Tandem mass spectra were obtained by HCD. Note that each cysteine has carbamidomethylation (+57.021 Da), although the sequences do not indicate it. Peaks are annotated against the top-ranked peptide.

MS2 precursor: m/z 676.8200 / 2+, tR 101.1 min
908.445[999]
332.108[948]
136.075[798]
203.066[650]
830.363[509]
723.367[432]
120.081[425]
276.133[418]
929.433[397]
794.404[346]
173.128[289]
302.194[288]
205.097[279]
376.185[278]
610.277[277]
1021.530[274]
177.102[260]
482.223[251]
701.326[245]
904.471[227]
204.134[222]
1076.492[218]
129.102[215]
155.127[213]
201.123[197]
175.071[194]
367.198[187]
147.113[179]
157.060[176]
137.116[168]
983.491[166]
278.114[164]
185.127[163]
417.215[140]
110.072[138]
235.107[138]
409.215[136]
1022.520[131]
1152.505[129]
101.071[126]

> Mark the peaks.
147.113 -> y1 +K | 204.134 -> y2 +G | 367.198 -> y3 +Y | 482.223 -> y4 +D | 610.277 -> y5 +Q | 723.367 -> y6 +L | 794.404 -> y7 +A | 908.445 -> y8 +N | 1021.530 -> y9 +I | 203.066 -> b2 +SD | 332.108 -> b3 +E | 129.102 -> y1-18 | 175.071 -> a2 | 185.127 -> int. AL | 101.071 -> Imm-Q | 136.075 -> Imm-Y

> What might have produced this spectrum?
SDEINALQDYGK
Chance of being right: 99%

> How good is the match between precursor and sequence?
A theoretical m/z of 676.8201 puts the error at -0.1 ppm.

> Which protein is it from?
C-type lectin domain family 3 member A (CLEC3A, O75596), residues 108 to 119.

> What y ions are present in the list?
y1, y2, y3, y4, y5, y6, y7, y8 and y9.